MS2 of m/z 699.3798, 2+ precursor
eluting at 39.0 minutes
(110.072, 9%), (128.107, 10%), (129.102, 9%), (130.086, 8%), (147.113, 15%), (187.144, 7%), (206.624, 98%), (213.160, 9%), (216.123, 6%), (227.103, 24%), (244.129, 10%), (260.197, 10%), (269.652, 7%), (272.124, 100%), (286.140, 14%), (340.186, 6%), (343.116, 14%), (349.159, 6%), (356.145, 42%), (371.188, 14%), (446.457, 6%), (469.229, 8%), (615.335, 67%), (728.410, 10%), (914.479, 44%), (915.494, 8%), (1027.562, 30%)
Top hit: GDVVLGELPEEIK
Conf.: confident
Not ruled out: none
Molecular formula: C62H104N14O22
Calculated mass: 1396.7450 Da
Bonds covered: 7 of 12
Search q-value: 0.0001
Interpreted peaks: 129.102 y(1)-H2O, 130.086 y(1)-NH3, 147.113 y(1), 213.160 int VL, 227.103 int PE, 244.129 a(3), 260.197 y(2), 272.124 b(3), 340.186 int ELP, 356.145 int PEE, 371.188 b(4), 469.229 int ELPE, 615.335 y(5), 728.410 y(6), 914.479 y(8), 1027.562 y(9)

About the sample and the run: The sample was prepared from Pyrococcus furiosus. Experimental condition: material: His-tag affinity eluate from cell lysate; genotype: His-tagged rpoD (RNA polymerase subunit D); treatment: pulldown bait: His-tagged RNA polymerase; time: 12 hours growth; medium: half-strength SME with yeast extract, peptone, pyruvate; setting: 95 °C, anaerobic. Proteins were proteolysed with trypsin. The experiment used Q Exactive HF as its mass spectrometer.